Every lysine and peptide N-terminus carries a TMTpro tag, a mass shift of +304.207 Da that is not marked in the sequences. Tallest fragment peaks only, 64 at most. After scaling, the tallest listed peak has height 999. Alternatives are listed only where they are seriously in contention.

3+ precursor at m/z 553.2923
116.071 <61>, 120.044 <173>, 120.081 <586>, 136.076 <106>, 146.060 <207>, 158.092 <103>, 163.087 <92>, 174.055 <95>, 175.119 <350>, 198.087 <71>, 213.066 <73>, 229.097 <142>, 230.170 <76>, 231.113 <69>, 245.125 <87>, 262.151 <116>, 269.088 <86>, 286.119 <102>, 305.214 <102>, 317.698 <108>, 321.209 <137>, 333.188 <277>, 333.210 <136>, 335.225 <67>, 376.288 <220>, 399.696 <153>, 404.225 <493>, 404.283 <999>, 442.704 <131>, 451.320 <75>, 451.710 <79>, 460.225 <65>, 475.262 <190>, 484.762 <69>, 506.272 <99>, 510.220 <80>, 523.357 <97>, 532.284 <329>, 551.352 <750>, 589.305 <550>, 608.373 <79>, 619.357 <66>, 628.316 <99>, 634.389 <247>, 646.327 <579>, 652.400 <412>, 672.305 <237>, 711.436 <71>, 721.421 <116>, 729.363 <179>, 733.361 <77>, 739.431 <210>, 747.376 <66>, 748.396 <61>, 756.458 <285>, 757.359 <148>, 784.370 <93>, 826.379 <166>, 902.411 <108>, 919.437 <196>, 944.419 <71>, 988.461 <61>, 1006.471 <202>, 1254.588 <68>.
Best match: VFTSWSGGGAAASR
Confidence in the match: leaning, 75%
Runners-up: none
Precursor neutral mass: 1656.855 Da
Matched peaks:
mz,ion
404.283,b1
551.352,b2
120.081,imm(F)
646.327,y8
589.305,y7
404.225,y4
652.400,b3
175.119,y1
532.284,y6
333.188,y3
634.389,b3-H2O
376.288,a1
739.431,b4
1006.471,y11
919.437,y10
475.262,y5
721.421,b4-H2O
262.151,y2
902.411,y10-NH3
158.092,y1-NH3
305.214,tag ion
628.316,y8-H2O
523.357,a2
245.125,y2-NH3
451.710,y10-NH3 2+
733.361,y9
711.436,a4
1254.588,y13
460.225,y10 2+
988.461,y11-H2O

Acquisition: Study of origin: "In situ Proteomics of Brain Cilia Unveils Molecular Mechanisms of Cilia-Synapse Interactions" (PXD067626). Species: Mus musculus. Sample conditions: extract: streptavidin-enriched biotinylated proteins; fraction: fraction 2. Cleaved with trypsin. Fragmentation technique: HCD.